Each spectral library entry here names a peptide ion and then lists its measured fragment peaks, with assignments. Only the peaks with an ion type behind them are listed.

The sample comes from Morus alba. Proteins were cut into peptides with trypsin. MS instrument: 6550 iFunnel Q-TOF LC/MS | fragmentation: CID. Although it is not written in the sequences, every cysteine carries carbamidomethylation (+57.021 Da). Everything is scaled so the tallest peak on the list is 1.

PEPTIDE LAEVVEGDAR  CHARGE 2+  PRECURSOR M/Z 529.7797
• 86.095|0.25 <imm L/I>
• 157.131|0.47 <a2>
• 175.119|0.11 <y1>
• 185.127|0.46 <b2>
• 246.153|0.25 <y2>
• 314.172|0.62 <b3>
• 385.244|0.18 <a4>
• 413.238|0.65 <b4>
• 418.199|0.15 <y4>
• 428.707|0.20 <y8-18^2>
• 437.712|0.20 <y8^2>
• 484.309|0.15 <a5>
• 512.309|0.23 <b5>
• 521.259|0.14 <precursor-17^2>
• 547.249|0.68 <y5>
• 646.314|1.00 <y6>
• 745.381|0.42 <y7>
• 874.431|0.40 <y8>
• 945.459|0.13 <y9>
ID confidence: confident, 99%

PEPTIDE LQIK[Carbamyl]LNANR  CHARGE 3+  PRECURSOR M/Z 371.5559
• 86.096|1.00 <imm L/I>
• 87.054|0.10 <imm N>
• 237.626|0.20 <y4^2>
• 242.148|0.26 <b2>
• 289.157|0.19 <y2>
• 355.233|0.15 <b3>
• 360.196|0.50 <y3>
• 457.214|0.21 <y4-17>
• 474.239|0.48 <y4>
• 500.285|0.10 <y8^2>
• 509.306|0.37 <b4-17>
• 570.299|0.13 <y5-17>
• 587.321|0.15 <y5>
ID confidence: probable, 90%

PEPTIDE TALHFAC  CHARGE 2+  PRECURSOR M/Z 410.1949
• 74.059|0.19 <a1>
• 86.095|0.90 <imm L/I>
• 110.070|0.13 <imm H>
• 120.083|0.15 <imm F>
• 145.096|0.44 <a2>
• 173.092|0.48 <b2>
• 179.048|1.00 <y1>
• 250.083|0.14 <y2>
• 397.152|0.24 <y3>
• 401.193|0.18 <precursor-18^2>
• 534.218|0.18 <y4>
• 613.342|0.12 <a6>
• 623.320|0.14 <b6-18>
• 641.339|0.34 <b6>
• 647.293|0.59 <y5>
• 718.327|0.12 <y6>
ID confidence: confident, 99%

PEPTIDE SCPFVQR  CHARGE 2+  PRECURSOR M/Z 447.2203
• 70.063|0.15 <imm P>
• 72.079|0.15 <imm V>
• 175.116|0.15 <y1>
• 220.074|0.23 <a2>
• 248.067|0.84 <b2>
• 323.685|0.44 <y5^2>
• 402.250|0.04 <y3>
• 549.323|0.08 <y4>
• 646.366|1.00 <y5>
ID confidence: probable, 85%